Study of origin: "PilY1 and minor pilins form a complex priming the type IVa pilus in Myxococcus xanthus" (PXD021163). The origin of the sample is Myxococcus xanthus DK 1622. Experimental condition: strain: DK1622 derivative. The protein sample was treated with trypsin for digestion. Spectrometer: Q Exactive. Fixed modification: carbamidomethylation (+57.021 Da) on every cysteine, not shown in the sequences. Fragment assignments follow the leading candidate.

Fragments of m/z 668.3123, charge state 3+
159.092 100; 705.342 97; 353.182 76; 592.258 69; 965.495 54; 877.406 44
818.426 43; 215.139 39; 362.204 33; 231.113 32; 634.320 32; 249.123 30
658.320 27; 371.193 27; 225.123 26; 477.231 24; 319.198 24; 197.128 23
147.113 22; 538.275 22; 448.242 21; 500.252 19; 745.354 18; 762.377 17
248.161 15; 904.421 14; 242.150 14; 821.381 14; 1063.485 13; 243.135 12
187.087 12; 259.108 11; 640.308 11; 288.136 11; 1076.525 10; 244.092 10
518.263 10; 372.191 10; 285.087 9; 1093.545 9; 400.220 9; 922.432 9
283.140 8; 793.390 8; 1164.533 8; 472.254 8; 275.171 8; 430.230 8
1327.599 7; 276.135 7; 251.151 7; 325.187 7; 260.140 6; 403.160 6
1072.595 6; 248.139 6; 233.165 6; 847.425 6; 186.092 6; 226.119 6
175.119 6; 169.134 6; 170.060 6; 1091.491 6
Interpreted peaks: 147.113 = y1 +K | 248.161 = y2 +T | 319.198 = y3 +A | 448.242 = y4 +E | 634.320 = y5 +W | 762.377 = y6 +Q | 877.406 = y7 +D | 1063.485 = y8 +W | 1164.533 = y9 +T | 1327.599 = y10 +Y | 430.230 = y4-H2O | 745.354 = y6-NH3 | 259.108 = b2-H2O | 658.320 = b6-H2O | 821.381 = b7-H2O | 922.432 = b8-H2O | 249.123 = a2 | 400.220 = internal GDKV | 403.160 = internal TWD | 159.092 = immonium W
Shortlist:
* EFGDKVYTWDQWEATK (99%)
Mods: none | Calculated mass: 2001.9109 Da | Explained intensity: 34% | Cleavages seen: 10 of 15 | Taxon: Myxococcus xanthus | Observed mass: 2001.915 Da | Residues whose order the peaks leave open: E1-V6